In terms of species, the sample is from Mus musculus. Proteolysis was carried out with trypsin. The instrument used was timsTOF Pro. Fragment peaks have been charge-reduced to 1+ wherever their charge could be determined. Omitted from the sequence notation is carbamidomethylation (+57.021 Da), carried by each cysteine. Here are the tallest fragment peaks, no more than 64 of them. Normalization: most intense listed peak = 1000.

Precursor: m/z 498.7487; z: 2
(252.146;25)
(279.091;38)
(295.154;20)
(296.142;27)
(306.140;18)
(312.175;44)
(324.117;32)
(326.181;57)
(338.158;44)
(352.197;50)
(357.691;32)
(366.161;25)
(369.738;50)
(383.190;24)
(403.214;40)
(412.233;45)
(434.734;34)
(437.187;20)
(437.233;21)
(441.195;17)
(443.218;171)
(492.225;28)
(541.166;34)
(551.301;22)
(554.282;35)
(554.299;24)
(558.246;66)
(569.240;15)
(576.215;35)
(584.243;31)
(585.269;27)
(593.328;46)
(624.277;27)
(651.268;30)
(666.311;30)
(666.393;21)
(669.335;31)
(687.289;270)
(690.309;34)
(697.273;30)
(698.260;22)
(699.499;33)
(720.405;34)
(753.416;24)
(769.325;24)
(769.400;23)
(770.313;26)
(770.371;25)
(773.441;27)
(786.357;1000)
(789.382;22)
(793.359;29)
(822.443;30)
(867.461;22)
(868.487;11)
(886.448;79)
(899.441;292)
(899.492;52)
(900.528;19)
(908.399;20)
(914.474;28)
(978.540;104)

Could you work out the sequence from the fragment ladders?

Precursor record: m/z 498.7487 | charge 2+ | neutral mass 995.483 Da.

From the C-terminus, the y series, with water plus one proton (19.018) as its origin:
y2 312.175: +293.157 = possibly H + R
y3 443.218: +131.043 = M
y4 558.246: +115.028 = D
y5 687.289: +129.043 = E
y6 786.357: +99.068 = V
y7 899.441: +113.084 = L/I
Final y -> MH+: 97.05 = P

Sequence with mass gaps: PLVEDM{293.157}. L is written for L/I.

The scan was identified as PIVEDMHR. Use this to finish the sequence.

293.157 = HR (calculated 293.160)
The peptide's calculated mass is 995.486 Da.

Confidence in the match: almost certain
Assignments:
  295.15 y(2)-NH3
  312.18 y(2)
  443.22 y(3)
  554.28 b(5)
  558.25 y(4)
  687.29 y(5)
  769.33 y(6)-NH3
  786.36 y(6)
  899.44 y(7)